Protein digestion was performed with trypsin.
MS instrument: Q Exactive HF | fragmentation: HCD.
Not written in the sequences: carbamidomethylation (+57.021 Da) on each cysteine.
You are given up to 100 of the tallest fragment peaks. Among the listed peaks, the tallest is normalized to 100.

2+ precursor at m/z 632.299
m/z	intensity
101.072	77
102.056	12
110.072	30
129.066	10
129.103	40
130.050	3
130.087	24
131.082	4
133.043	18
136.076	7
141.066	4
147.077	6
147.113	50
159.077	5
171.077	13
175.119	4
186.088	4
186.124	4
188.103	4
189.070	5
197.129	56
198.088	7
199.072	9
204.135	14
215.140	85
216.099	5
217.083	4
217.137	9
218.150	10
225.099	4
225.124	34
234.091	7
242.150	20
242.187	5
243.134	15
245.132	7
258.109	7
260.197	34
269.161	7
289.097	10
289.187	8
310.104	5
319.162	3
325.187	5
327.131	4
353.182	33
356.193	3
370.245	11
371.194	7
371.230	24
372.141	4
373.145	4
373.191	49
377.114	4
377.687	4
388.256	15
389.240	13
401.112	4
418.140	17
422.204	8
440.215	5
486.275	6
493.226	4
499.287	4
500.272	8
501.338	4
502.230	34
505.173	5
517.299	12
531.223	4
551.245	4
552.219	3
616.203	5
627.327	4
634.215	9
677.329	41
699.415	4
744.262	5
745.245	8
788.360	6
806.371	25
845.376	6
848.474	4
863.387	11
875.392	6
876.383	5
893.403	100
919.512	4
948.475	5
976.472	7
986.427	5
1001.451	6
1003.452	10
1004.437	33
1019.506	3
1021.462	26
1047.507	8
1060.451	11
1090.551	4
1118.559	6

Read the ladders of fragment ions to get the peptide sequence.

Neutral mass 1262.583 Da (precursor m/z 632.299, 2+).

y series | from C-terminus | start H2O + H+ (19.018):
y1 147.113: +128.095 = K
y2 260.197: +113.084 = L/I
y3 389.240: +129.043 = E
y4 517.299: +128.059 = Q
y5 677.329: +160.030 = C(+57.02)
y6 806.371: +129.042 = E
y7 893.403: +87.032 = S
y8 1021.462: +128.059 = Q
Final y -> MH+: 242.13 = a gap that could be E + L/I, or K + N

b ladder from the N-terminus, baseline proton = 1.007:
b2 243.134: +242.127 = a gap that could be E + L/I, or K + N
b3 371.194: +128.060 = Q

That gives {242.127}QSECQELK; these steps do not settle the rest. Each L may be isoleucine.

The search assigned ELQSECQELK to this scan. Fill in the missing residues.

The gap of 242.127 is EL, calculated 242.127.
Total: 1262.581 Da calculated, 1262.583 Da from the precursor.

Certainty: almost certain
Assigned peaks: immonium Q 101.072, a1 102.056, y1-H2O 129.103, y1-NH3 130.087, immonium C(cam) 133.043, y1 147.113, internal QS-CO 188.103, internal QS-H2O 198.088, internal SE-H2O 199.072, a2 215.140, internal QS 216.099, internal SE 217.083, b2-H2O 225.124, internal LQ 242.150, y2-H2O 242.187, b2 243.134, internal QE 258.109, y2 260.197, internal CQ 289.097, b3-H2O 353.182, b3 371.194, y3-H2O 371.230, internal SEC 377.114, y3 389.240, internal ECQ 418.140, b4-H2O 440.215, y4-H2O 499.287, y4-NH3 500.272, y8-H2O++ 502.230, internal QSEC 505.173, y4 517.299, internal CQEL 531.223, y5 677.329, y6-H2O 788.360, y6 806.371, y7-H2O 875.392, y7-NH3 876.383, y7 893.403, y8-H2O 1003.452, y8-NH3 1004.437, y8 1021.462
Likely co-fragmented peptide: RSALMGCSIAAK/2 at m/z 632.83, with y2 218.150, y3 289.187, b8 863.387, b9 976.472, b10 1047.507